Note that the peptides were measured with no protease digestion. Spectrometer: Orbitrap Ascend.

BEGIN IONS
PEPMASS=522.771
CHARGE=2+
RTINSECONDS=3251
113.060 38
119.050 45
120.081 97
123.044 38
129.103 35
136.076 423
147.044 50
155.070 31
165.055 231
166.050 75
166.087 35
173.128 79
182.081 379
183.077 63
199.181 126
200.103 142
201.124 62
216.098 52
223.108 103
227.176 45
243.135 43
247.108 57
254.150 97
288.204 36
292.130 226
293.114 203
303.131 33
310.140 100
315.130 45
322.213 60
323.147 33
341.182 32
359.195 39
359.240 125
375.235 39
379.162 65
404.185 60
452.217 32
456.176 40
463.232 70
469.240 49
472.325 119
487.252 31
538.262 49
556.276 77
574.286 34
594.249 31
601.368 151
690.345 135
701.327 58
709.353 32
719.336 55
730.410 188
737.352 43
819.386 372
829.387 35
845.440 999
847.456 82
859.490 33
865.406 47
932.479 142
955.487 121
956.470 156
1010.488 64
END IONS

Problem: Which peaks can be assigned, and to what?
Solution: 288.204 = y(2) +RL, 359.240 = y(3) +A, 472.325 = y(4) +I, 601.368 = y(5) +E, 730.410 = y(6) +E, 845.440 = y(7) +D, 487.252 = y(8)^2 +Q, 200.103 = b(2) +AQ, 315.130 = b(3) +D, 955.487 = y(8)-18, 956.470 = y(8)-17, 183.077 = b(2)-17

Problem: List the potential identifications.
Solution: AQDEEIARL
Confidence: 0.99